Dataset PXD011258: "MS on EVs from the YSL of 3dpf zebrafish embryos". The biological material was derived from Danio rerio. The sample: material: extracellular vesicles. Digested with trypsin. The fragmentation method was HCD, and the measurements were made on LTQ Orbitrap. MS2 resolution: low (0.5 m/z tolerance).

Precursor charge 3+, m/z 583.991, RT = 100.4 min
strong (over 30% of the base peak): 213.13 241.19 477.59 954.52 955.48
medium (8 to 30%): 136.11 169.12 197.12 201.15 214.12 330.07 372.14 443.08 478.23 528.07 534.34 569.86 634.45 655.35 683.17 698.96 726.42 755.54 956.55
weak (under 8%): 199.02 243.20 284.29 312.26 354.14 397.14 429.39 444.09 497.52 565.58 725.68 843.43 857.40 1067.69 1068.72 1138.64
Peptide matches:
1. (+26)-TIIEEAIPMATGPKPR, fair, 75%
Neutral mass: 1748.951 Da
Matched peaks:
a2	213.13
b2	241.19
b3	354.14
y8++	429.39
y9++	477.59
y10++	534.34
y11++	569.86
y12++	634.45
y6	655.35
y13++	698.96
y7	726.42
y14++	755.54
y8	857.40
y9	954.52
y9 isotope	955.48
y10	1067.69
y11	1138.64